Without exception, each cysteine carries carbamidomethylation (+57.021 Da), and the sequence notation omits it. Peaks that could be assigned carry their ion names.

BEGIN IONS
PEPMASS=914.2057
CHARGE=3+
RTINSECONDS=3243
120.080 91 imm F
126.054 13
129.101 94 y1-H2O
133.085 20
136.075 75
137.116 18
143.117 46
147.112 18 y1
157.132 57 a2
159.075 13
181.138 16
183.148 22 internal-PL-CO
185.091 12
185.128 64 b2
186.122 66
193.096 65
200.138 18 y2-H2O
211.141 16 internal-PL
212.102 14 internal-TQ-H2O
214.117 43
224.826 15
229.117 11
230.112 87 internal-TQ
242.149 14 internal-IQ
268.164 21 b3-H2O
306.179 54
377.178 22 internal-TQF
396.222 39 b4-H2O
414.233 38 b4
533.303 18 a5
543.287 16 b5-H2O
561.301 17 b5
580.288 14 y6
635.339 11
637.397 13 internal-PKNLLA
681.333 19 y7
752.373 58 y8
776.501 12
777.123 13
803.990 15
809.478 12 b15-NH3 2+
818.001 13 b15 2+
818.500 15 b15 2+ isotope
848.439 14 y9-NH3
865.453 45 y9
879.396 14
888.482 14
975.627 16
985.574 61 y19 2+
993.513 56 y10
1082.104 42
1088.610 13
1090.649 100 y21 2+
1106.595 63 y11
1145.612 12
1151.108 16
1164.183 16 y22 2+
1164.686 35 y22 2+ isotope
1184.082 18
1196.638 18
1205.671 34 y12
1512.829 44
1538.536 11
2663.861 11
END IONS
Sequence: ALTQFPLPKNLLAKVIQIATSSSTAK, 90%
Modified residues: none | Theoretical neutral mass: 2739.5899 Da | Error: +2.0 ppm | Share of listed intensity explained: 62% | Cleavages seen: 12 of 25 | Organism: Homo sapiens

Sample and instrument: The specimen is from Homo sapiens. Sample details: material: primary proximal tubular epithelial cells; method: SILAC spike-in (heavy reference), Q Exactive. Ions fragmented via HCD.